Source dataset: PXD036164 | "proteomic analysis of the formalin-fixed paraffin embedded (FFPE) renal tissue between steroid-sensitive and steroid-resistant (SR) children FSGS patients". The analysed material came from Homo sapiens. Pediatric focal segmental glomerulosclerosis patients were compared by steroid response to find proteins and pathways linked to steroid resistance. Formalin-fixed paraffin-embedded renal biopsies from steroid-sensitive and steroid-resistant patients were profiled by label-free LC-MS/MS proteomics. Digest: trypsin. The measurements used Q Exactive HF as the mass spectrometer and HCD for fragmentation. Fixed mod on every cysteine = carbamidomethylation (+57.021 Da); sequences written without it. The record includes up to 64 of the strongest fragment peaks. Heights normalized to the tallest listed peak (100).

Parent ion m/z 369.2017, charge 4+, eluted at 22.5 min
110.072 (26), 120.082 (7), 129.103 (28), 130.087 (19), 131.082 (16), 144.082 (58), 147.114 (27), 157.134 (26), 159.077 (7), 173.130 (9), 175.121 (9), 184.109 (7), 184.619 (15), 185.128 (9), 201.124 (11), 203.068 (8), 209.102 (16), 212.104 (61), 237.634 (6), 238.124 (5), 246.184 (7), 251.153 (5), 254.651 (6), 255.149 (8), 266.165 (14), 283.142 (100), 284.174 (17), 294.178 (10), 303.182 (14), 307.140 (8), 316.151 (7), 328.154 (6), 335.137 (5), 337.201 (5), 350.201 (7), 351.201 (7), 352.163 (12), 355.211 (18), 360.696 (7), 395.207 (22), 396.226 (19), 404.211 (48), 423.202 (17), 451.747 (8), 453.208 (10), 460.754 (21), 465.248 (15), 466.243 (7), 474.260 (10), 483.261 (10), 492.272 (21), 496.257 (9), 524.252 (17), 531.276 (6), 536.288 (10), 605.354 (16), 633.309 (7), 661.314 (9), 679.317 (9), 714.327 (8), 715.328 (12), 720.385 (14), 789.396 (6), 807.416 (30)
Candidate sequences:
1. PNALSALSDLHAHK - 0.90
Calculated mass: 1472.7736 Da; Mass error: +2.8 ppm; Bonds covered: 12 of 13; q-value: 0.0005; Protein match: Hemoglobin subunit alpha (HBA1, P69905); Organism: Homo sapiens; Observed mass: 1472.778 Da
Fragment matches:
147.11: y1
284.17: y2
355.21: y3
492.27: y4
605.35: y5
303.18: y5++
720.39: y6
360.70: y6++
807.42: y7
404.21: y7++
460.75: y8++
212.10: b2
283.14: b3
396.23: b4
483.26: b5
129.10: y1-H2O
130.09: y1-NH3
266.17: y2-H2O
337.20: y3-H2O
474.26: y4-H2O
238.12: y4-NH3++
395.21: y7-H2O++
451.75: y8-H2O++
531.28: y10-NH3++
465.25: b5-H2O
536.29: b6-H2O
184.11: a2
255.15: a3
131.08: int SA-CO
159.08: int SA
173.13: int LS-CO
201.12: int LS
203.07: int SD
251.15: int LH
316.15: int LSD
110.07: imm. H